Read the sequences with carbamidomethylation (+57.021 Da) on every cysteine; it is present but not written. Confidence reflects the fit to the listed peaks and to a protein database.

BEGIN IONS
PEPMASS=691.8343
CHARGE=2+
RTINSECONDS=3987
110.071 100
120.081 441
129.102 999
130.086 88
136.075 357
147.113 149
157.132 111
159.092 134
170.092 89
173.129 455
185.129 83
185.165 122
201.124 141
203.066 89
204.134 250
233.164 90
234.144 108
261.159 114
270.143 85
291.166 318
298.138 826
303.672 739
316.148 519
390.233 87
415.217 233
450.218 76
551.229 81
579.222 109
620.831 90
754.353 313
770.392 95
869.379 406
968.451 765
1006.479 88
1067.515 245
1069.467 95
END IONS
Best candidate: DSLVVDGCFVSGK
Chance of being right: 0.99
Precursor error: -0.5 ppm
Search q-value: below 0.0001
Protein match: Glucose-1-phosphate adenylyltransferase (glgC, Q8DT53)
Protein's organism: Streptococcus mutans
Neutral mass: 1381.654 Da
Marked peaks: F immonium (120.081) | y1-H2O (129.102) | y1-NH3 (130.086) | y1 (147.113) | internal SL-CO (173.129) | internal SL (201.124) | b2 (203.066) | y2 (204.134) | y3 (291.166) | b3-H2O (298.138) | b3 (316.148) | y4 (390.233) | b4 (415.217) | y7 (754.353) | y8 (869.379) | y9 (968.451) | y10 (1067.515)

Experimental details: Species of origin: Streptococcus mutans serotype C. Sample conditions: material: cytoplasmic membrane; medium: Terleckyj defined medium; genotype: wild type. The sample was digested using trypsin. The spectra were recorded on Q Exactive HF.